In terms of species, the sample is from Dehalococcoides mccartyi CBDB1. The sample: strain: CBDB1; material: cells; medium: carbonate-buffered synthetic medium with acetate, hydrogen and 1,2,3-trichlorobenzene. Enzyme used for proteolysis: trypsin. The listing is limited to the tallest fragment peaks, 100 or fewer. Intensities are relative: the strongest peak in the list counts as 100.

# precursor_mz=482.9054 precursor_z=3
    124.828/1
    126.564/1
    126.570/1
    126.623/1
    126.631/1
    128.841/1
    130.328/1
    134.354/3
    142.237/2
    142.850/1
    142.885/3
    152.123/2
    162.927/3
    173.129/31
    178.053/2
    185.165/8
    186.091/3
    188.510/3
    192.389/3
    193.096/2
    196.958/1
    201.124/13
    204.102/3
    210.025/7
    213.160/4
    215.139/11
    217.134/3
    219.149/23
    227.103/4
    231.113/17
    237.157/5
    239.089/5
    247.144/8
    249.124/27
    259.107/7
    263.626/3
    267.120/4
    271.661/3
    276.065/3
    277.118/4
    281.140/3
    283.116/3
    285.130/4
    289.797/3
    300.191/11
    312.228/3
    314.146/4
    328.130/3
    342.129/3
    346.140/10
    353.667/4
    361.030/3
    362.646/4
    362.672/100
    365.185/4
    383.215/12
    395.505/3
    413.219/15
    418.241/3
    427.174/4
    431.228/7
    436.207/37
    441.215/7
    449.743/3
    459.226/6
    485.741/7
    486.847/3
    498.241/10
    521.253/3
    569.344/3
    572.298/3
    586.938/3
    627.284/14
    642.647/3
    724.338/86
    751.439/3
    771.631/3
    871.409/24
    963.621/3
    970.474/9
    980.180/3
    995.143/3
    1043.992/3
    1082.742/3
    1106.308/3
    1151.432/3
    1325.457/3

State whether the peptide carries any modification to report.
None to report.

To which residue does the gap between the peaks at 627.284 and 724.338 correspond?
The gap is 97.054, which matches proline (P), residue mass 97.053.

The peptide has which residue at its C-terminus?
Arginine, R.

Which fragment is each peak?
383.215 is y3 +HAR, 498.241 is y4 +D, 627.284 is y5 +E, 314.146 is y5^2, 724.338 is y6 +P, 362.672 is y6^2, 871.409 is y7 +F, 436.207 is y7^2, 970.474 is y8 +V, 485.741 is y8^2, 277.118 is b2 +EF, 353.667 is y6-H2O^2, 259.107 is b2-H2O, 346.140 is b3-H2O, 459.226 is b4-H2O, 249.124 is a2, 173.129 is int. SI-CO, 185.165 is int. IV-CO, 201.124 is int. SI, 213.160 is int. IV, 219.149 is int. VF-CO, 227.103 is int. PE, 247.144 is int. VF, 300.191 is int. SIV, 342.129 is int. PED

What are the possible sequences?
EFSIVFPEDHAR, almost certain, 99%

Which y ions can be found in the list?
y3, y4, y5, y6, y7 and y8.